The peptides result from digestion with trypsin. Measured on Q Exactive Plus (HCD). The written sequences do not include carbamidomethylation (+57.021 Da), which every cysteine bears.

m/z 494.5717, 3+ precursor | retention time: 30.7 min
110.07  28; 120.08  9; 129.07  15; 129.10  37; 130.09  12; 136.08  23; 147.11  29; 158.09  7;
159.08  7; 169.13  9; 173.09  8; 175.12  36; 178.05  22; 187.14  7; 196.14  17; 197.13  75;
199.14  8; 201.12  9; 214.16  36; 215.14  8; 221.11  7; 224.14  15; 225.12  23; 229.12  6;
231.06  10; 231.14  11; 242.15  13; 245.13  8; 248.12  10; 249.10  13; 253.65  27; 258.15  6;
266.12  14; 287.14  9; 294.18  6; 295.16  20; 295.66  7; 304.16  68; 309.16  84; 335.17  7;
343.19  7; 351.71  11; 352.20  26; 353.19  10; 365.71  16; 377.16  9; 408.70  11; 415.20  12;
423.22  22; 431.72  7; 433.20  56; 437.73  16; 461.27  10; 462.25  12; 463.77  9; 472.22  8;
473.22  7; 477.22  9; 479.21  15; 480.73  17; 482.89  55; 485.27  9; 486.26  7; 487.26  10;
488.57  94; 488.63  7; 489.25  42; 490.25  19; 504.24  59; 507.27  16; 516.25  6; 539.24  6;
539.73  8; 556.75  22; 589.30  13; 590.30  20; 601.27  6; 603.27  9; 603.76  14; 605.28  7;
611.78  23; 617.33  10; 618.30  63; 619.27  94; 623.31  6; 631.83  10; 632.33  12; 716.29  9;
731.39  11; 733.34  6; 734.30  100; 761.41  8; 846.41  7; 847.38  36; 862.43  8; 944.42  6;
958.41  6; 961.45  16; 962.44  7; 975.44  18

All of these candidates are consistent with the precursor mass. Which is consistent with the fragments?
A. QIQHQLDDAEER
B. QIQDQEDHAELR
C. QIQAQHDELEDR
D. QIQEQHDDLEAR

Best fit: A
b and y ions matched in the spectrum: 11 for A, 3 for B, 3 for C and 3 for D.

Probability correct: 0.99
Matched peaks: y6 at 734.30; y5 at 619.27; precursor-H2O^3+ at 488.57; b5-H2O^2+ at 309.16; y2 at 304.16; b5-NH3 at 618.30; y4 at 504.24; y3 at 433.20; y7 at 847.38; a2 at 214.16; y1 at 175.12; imm H at 110.07; b3-H2O at 352.20; y10-H2O^2+ at 611.78; b2-NH3 at 225.12; y9^2+ at 556.75; b7-H2O^2+ at 423.22; b4-NH3 at 490.25; y8 at 975.44; b8-H2O^2+ at 480.73; b4 at 507.27; b6-H2O^2+ at 365.71; b8-NH3 at 961.45; y8-H2O^2+ at 479.21; b2-H2O at 224.14; QH internal at 266.12; b2 at 242.15; y3-H2O at 415.20; b6-NH3 at 731.39; DD internal at 231.06; b3-NH3 at 353.19; y6-H2O at 716.29; y2-NH3 at 287.14; LD-CO internal at 201.12; b4-H2O^2+ at 245.13; y1-NH3 at 158.09; b7-NH3 at 846.41; y8-NH3 at 958.41; b9-H2O^2+ at 516.25; LD internal at 229.12